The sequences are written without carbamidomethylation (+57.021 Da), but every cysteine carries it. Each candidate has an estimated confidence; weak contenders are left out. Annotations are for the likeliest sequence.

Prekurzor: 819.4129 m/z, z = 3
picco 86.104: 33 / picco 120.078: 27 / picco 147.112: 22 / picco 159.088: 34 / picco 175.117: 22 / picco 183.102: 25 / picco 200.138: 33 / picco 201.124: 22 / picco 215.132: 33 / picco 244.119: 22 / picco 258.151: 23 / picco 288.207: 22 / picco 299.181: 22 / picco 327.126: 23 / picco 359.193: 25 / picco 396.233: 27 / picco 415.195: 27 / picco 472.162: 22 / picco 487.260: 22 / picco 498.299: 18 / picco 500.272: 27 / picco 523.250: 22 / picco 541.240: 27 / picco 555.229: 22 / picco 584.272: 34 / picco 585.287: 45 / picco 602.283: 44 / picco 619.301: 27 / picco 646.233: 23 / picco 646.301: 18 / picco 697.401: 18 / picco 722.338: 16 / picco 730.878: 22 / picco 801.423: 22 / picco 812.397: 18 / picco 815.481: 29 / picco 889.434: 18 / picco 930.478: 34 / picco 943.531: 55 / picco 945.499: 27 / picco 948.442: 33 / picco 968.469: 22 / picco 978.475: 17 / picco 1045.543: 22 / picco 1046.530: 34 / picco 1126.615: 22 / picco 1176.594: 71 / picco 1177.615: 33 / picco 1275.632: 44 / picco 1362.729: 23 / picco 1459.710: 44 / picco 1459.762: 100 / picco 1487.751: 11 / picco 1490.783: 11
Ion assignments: 175.117 y1; 288.207 y2; 815.481 y6; 1045.543 y8; 1176.594 y9; 1275.632 y10; 1459.710 y12; 602.283 b6; 472.162 b5-NH3; 584.272 b6-H2O
Call: QSSEGIPVAQPSVMDDIEVWLR, strong, 90%
Mods: none
Formula: C107H170N28O36S
Intensity explained: 23%
Cleavages seen: 8 of 21
Species: Homo sapiens
Measured neutral mass: 2455.217 Da

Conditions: This sample is of Homo sapiens origin. Peptides were produced with trypsin as the protease. The measurements were made on TripleTOF 5600.